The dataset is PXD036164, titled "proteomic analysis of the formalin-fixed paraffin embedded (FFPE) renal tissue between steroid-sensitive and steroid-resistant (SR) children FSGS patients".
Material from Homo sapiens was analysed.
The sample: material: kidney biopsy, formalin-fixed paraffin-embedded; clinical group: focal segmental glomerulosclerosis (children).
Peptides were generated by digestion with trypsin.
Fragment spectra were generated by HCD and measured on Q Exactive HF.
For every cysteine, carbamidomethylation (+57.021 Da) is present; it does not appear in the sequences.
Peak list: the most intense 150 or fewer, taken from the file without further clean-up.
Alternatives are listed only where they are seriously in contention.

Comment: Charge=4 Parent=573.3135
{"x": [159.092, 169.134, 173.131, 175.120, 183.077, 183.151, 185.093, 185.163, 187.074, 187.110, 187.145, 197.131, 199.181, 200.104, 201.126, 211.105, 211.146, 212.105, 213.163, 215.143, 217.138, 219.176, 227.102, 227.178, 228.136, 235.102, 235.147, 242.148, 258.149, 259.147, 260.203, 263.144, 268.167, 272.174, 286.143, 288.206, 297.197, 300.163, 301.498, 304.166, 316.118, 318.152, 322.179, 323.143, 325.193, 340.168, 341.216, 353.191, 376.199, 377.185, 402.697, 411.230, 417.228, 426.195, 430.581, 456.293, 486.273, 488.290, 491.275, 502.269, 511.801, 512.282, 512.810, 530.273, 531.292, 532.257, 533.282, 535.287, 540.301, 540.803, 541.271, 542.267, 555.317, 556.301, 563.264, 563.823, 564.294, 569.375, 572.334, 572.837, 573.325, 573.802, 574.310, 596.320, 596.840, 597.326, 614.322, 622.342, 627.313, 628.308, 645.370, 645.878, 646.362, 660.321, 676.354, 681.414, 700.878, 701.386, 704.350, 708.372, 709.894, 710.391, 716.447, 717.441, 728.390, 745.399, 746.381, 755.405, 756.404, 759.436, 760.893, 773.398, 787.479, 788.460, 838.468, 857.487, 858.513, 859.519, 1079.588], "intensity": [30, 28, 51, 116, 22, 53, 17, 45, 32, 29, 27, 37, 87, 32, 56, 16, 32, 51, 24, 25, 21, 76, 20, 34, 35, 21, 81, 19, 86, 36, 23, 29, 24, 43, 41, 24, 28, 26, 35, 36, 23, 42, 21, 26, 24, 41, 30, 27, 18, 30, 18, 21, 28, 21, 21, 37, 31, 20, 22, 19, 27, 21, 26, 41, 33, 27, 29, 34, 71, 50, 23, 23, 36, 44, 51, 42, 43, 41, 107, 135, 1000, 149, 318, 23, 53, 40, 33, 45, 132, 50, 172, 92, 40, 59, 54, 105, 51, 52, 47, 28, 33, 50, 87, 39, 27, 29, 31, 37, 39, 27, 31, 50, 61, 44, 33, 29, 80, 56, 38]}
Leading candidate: M[Oxidation]GLVDQLVEPLGPGLKPPEER [0.99]
Modified residues: oxidation on M1
Formula: C101H168N26O32S
Theoretical neutral mass: 2289.2039 Da
Precursor error: +9.2 ppm
Protein match: Trifunctional enzyme subunit alpha, mitochondrial (HADHA, P40939)
Protein positions: 215-235
Organism: Homo sapiens
Residues whose order the peaks leave open: M1-L3, Q6-L7, G12-L15, P17-E19
Peak annotations: y1 = 175.120 | int GPG = 212.105 | int PLG = 268.167 | y2 = 304.166 | b3 = 318.152 | int LGPG = 325.193 | b4 = 417.228 | y12+++ = 430.581 | y10-H2O++ = 531.292 | b5 = 532.257 | y10++ = 540.301 | y10++ 13C = 540.803 | y11++ = 596.840 | y5 = 627.313 | y12++ = 645.370 | y12++ 13C = 645.878 | y13-H2O++ = 700.878 | y13-NH3++ = 701.386 | y13++ = 709.894 | y13++ 13C = 710.391 | a7 = 745.399 | y6 = 755.405 | y14++ = 759.436 | b7 = 773.398 | y10 = 1079.588